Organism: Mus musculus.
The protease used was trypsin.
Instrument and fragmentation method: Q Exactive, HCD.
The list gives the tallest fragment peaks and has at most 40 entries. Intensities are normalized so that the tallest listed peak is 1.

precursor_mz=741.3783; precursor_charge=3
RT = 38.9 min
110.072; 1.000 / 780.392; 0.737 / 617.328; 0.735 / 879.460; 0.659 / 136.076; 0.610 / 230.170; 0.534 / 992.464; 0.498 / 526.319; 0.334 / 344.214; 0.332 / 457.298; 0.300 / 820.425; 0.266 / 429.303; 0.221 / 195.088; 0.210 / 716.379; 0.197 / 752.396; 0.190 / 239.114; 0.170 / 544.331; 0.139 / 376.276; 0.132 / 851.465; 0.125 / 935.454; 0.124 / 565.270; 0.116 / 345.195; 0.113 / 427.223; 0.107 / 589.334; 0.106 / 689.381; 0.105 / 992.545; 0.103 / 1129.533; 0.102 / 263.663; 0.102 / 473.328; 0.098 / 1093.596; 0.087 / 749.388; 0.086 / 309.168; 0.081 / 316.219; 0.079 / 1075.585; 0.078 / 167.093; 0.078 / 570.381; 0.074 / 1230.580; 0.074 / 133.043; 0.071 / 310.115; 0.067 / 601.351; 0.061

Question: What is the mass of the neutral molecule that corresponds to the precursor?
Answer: Neutral mass = 3 × (m/z − 1.00728) = 2221.113 Da.

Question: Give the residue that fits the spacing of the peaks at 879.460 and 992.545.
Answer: The gap equals 113.085 and corresponds to leucine or isoleucine (L/I), which has a residue mass of 113.084.

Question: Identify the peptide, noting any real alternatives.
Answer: [+229.1629]-NIC[+57.0215]YVITHGDAK[+229.1629]DQ[+0.9840]E (0.95)

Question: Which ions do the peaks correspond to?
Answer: imm. H = 110.072 | imm. C(cam) = 133.043 | imm. Y = 136.076 | internal HG-CO = 167.093 | internal HG = 195.088 | cleaved tag = 230.170 | internal TH = 239.114 | internal HGD = 310.115 | a1 = 316.219 | b1 = 344.214 | a2 = 429.303 | b2 = 457.298 | internal DAK[+229.1629] = 544.331 | y8++ = 565.270 | a3 = 589.334 | internal GDAK[+229.1629] = 601.351 | b3 = 617.328 | y4 = 749.388 | a4 = 752.396 | b4 = 780.392 | y5 = 820.425 | a5 = 851.465 | b5 = 879.460 | y6 = 935.454 | b6 = 992.545 | b7-H2O = 1075.585 | b7 = 1093.596 | y8 = 1129.533 | y9 = 1230.580

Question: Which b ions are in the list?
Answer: b1, b2, b3, b4, b5, b6 and b7.

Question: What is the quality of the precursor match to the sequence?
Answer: The computed m/z is 741.3770; the error is therefore +1.8 ppm.